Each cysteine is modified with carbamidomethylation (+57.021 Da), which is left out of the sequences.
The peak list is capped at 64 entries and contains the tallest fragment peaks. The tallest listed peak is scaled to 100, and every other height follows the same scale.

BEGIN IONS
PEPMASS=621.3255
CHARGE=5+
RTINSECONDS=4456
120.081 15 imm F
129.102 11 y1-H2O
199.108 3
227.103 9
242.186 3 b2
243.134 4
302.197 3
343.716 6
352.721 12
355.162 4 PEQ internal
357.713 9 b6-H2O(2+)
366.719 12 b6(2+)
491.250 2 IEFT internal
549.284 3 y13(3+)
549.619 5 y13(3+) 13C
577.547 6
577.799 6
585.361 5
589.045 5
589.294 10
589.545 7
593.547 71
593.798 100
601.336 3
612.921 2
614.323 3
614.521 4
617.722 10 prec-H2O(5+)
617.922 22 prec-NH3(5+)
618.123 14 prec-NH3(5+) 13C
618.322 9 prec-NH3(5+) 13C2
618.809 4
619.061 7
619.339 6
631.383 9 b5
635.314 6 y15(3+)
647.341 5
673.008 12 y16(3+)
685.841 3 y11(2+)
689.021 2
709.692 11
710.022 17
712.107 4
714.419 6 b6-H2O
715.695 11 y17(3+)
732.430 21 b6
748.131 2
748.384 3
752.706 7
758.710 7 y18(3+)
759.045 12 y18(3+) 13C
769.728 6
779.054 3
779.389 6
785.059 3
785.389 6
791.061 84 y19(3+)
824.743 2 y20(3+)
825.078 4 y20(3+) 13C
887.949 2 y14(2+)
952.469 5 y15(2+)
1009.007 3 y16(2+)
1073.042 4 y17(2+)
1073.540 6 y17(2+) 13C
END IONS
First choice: IKIEFTPEQIEEFKEAFM(+15.99)LFDRTPK
Match confidence: 90%
PTMs: oxidation on M18
Theoretical neutral mass: 3101.5784 Da
Backbone bonds with an ion: 10 of 24
Protein match: Myosin light chain 3 (MYL3, P08590)

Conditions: Species: Homo sapiens. Conditions of this sample: clinical group: histologically normal; time: adult; material: heart; extract: SDS-PAGE gel protein fractionation; method: gel fractionation, LTQ Orbitrap Velos; fraction: 19. Enzyme used for proteolysis: trypsin. These are HCD spectra.